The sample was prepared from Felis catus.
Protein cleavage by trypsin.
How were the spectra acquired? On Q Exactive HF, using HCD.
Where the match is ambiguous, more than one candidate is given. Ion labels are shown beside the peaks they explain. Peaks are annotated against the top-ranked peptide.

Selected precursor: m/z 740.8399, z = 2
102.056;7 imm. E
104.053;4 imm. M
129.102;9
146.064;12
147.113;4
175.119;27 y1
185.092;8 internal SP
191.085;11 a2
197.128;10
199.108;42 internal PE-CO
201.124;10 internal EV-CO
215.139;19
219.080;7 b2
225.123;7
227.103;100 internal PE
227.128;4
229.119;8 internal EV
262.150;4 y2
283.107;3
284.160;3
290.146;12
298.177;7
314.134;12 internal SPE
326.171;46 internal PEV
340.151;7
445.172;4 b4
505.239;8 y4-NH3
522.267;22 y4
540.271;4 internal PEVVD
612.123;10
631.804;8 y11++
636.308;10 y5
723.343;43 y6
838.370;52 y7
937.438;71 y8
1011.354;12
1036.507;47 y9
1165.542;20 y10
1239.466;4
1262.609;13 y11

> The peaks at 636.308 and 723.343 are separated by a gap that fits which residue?
A residue mass of 87.032, that of serine (S), matches the observed gap of 87.035.

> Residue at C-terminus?
Arginine, symbol R.

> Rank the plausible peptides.
MSPEVVDSNPYSR
Match confidence: 99%

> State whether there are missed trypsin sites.
There are none.

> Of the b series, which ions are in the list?
b2 and b4.

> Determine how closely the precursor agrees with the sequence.
Theory gives m/z 740.8405; the error is then -0.8 ppm.

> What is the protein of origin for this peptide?
Ubiquitin-like modifier-activating enzyme 5 (UBA5, A0ABI8A4M2), residues 43 to 55.